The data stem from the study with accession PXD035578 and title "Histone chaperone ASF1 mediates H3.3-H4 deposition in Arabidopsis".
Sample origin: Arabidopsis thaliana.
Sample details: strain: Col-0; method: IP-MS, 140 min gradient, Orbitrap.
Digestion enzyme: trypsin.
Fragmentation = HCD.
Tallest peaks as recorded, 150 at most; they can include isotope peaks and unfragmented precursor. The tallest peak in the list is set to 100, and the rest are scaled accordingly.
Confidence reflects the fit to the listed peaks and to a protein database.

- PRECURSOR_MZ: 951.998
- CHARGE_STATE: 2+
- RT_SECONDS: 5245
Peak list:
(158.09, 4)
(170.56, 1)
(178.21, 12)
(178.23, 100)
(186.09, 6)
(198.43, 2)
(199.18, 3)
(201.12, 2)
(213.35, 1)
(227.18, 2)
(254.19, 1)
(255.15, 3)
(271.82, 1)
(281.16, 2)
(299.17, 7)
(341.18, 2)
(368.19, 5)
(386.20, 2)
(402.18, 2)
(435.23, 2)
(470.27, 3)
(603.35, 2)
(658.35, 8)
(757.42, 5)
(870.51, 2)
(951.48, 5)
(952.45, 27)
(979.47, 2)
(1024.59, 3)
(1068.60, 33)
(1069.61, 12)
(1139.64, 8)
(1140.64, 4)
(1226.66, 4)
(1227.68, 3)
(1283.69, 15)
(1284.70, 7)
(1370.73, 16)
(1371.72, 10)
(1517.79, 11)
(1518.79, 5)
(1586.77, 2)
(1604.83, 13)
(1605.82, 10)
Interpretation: NALSFSGSAPTLVSTPTPR
Estimated confidence: 99%
Molecular formula: C83H135N23O28; Intensity explained: 52%; Cleavages seen: 11 of 18; Order not shown by the fragments: N1-A2, G7-S8, P10-T11, S14-T15, P16-R19
Fragment ions: 158.09 a2 | 186.09 b2 | 201.12 int LS | 255.15 y2-NH3 | 281.16 b3-H2O | 299.17 b3 | 368.19 b4-H2O | 386.20 b4 | 470.27 y4 | 658.35 y6 | 757.42 y7 | 870.51 y8 | 1068.60 y10 | 1069.61 y10 isotope | 1139.64 y11 | 1140.64 y11 isotope | 1283.69 y13 | 1284.70 y13 isotope | 1370.73 y14 | 1371.72 y14 isotope | 1517.79 y15 | 1518.79 y15 isotope | 1604.83 y16 | 1605.82 y16 isotope